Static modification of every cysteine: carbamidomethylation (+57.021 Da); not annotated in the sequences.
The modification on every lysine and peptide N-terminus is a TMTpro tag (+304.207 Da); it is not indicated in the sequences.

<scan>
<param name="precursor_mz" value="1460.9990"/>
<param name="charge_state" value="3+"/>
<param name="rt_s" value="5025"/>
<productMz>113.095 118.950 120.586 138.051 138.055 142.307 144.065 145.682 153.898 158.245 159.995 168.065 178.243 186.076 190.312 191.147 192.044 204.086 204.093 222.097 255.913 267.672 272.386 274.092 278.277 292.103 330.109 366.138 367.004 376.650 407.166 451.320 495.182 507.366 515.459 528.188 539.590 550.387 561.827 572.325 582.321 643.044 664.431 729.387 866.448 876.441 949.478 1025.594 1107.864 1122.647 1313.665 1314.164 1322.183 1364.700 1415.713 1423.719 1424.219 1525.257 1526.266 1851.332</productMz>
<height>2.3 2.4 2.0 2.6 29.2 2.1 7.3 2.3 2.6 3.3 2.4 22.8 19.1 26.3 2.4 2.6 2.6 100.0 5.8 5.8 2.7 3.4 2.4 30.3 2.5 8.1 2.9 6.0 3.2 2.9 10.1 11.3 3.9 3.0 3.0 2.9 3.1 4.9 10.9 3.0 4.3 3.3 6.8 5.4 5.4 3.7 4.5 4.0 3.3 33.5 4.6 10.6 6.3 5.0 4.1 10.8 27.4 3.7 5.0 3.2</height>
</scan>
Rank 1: NYFHYNQSYPPTYNVK carrying about 1737 Da of N-glycan of unsettled composition, taking the precursor as the M+1 isotope peak
Chance of being right: 90%
Observed mass: 4379.975 Da
Peak assignments: 451.320 -> y1, 550.387 -> y2, 664.431 -> y3, 1025.594 -> y6, 1122.647 -> y7, 561.827 -> y7++, 582.321 -> b2, 729.387 -> b3, 866.448 -> b4, 949.478 -> y13-NH3++, 138.055 -> HexNAc fragment, 144.065 -> HexNAc fragment, 168.065 -> HexNAc-2H2O, 186.076 -> HexNAc-H2O, 204.086 -> HexNAc, 366.138 -> HexHexNAc, 528.188 -> Hex2HexNAc, 1322.183 -> Y0++, 1423.719 -> Y1++, 1525.257 -> Y2++, 1424.219 -> Y1++ M+1

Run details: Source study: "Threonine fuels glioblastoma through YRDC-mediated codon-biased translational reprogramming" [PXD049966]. The origin of the sample is Homo sapiens. Sample conditions: strain: GSC456; material: glioblastoma stem cells; health: glioblastoma; fraction: 04. Proteins were subjected to digestion with trypsin. The spectra come from Orbitrap Fusion Lumos, and fragmentation was by HCD.